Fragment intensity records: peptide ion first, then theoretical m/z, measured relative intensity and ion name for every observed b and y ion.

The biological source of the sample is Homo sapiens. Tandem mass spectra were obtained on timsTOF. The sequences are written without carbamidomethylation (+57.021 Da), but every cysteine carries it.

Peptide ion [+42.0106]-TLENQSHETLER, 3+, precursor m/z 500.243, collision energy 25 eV
• 417.246 227 y3
• 436.217 676 y7^2
• 500.235 858 b4
• 500.246 1000 y8^2
• 541.741 619 b9^2
• 557.268 812 y9^2
• 678.331 347 y11^2
• 852.385 210 b7

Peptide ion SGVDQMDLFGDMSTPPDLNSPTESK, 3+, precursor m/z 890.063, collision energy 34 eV
• 234.145 213 y2
• 544.267 271 y10^2
• 592.793 1000 y11^2
• 643.317 316 y12^2
• 648.320 295 y6
• 733.282 350 b7
• 752.353 225 y14^2
• 762.363 109 y7
• 838.378 252 y16^2
• 846.366 322 b8
• 993.435 134 b9
• 1050.456 125 b10
• 1087.527 240 y10
• 1165.483 176 b11
• 1184.579 310 y11
• 1372.659 134 y13
• 1484.603 158 b14

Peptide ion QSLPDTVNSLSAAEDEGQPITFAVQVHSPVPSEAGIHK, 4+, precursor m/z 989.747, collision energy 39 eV
• 629.831 883 y12^2
• 741.378 1000 b7
• 1057.573 781 y20^2
• 1142.569 586 b11
• 1213.606 547 b12

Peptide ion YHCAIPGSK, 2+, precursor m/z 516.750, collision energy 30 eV
• 234.145 411 y2
• 291.166 360 y3
• 301.130 710 b2
• 388.219 1000 y4
• 461.160 607 b3
• 501.303 397 y5
• 532.197 360 b4
• 572.340 397 y6
• 645.281 327 b5
• 732.371 299 y7
• 869.430 304 y8
• 886.388 238 b8

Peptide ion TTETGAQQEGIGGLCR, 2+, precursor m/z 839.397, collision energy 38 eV
• 332.145 289 b3
• 335.150 259 y2
• 433.193 391 b4
• 448.234 239 y3
• 490.214 548 b5
• 505.255 721 y4
• 561.251 802 b6
• 562.277 695 y5
• 675.361 396 y6
• 689.310 381 b7
• 732.382 447 y7
• 817.369 335 b8
• 861.425 305 y8
• 946.411 223 b9
• 989.483 1000 y9
• 1003.433 218 b10
• 1117.542 274 y10
• 1173.538 274 b12
• 1188.579 538 y11
• 1230.560 223 b13
• 1245.600 502 y12
• 1346.648 264 y13
• 1475.691 213 y14

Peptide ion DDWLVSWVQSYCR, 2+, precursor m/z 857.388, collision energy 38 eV
• 231.061 180 b2
• 417.140 1000 b3
• 498.213 148 y3
• 530.225 269 b4
• 585.245 192 y4
• 629.293 197 b5
• 713.304 232 y5
• 716.325 126 b6
• 812.372 260 y6
• 902.404 171 b7
• 998.451 218 y7
• 1001.473 84 b8
• 1085.483 347 y8
• 1129.531 98 b9
• 1184.552 286 y9
• 1216.563 103 b10
• 1297.636 122 y10
• 1379.627 152 b11

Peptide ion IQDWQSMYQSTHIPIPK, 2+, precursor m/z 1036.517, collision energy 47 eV
• 244.166 1000 y2
• 454.302 561 y4
• 543.256 684 b4
• 671.315 449 b5
• 704.445 388 y6
• 1529.778 398 y13

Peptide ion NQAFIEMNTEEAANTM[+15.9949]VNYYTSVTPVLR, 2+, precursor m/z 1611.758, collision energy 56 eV
• 484.324 424 y4
• 585.372 750 y5
• 771.472 565 y7
• 872.520 1000 y8
• 1411.758 663 y12

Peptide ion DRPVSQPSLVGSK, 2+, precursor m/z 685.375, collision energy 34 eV
• 272.135 787 b2
• 291.166 421 y3
• 390.235 482 y4
• 468.257 274 b4
• 503.319 408 y5
• 555.289 567 b5
• 683.347 1000 b6
• 687.404 396 y7
• 815.462 195 y8
• 867.432 311 b8
• 980.516 287 b9
• 1079.584 390 b10
• 1098.615 287 y11
• 1136.606 201 b11
• 1223.638 177 b12

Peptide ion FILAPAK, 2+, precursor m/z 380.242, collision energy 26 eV
• 218.150 479 y2
• 315.203 1000 y3
• 386.240 236 y4
• 499.324 648 y5
• 612.408 267 y6